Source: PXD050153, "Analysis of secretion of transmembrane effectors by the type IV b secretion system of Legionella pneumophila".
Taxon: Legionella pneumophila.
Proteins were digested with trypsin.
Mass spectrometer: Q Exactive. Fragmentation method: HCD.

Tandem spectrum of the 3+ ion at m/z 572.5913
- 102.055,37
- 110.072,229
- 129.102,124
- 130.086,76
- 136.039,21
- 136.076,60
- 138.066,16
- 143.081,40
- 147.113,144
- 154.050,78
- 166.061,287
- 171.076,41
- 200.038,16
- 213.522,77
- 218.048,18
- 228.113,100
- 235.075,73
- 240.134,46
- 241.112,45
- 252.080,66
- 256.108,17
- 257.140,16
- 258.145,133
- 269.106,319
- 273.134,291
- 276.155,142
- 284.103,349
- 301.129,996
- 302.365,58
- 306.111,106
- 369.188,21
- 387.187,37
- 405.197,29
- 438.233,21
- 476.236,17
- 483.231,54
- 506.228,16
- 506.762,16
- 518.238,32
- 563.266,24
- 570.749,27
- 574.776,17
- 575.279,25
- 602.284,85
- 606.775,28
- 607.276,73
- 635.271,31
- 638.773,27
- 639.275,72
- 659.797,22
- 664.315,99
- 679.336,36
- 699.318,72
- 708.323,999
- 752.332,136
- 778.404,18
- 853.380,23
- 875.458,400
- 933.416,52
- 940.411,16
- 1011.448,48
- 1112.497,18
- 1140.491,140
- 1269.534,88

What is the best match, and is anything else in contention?
  YHPDRNPGDTSAEEK (0.99)

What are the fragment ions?
147.11: y1; 276.16: y2; 405.20: y3; 476.24: y4; 563.27: y5; 664.32: y6; 933.42: y9; 602.28: y11^2; 659.80: y12^2; 708.32: y13^2; 518.24: y14^3; 301.13: b2; 129.10: y1-18; 130.09: y1-17; 258.15: y2-18; 387.19: y3-18; 699.32: y13-18^2; 273.13: a2; 369.19: internal PDR; 483.23: internal PDRN; 102.06: E immonium; 110.07: H immonium; 136.08: Y immonium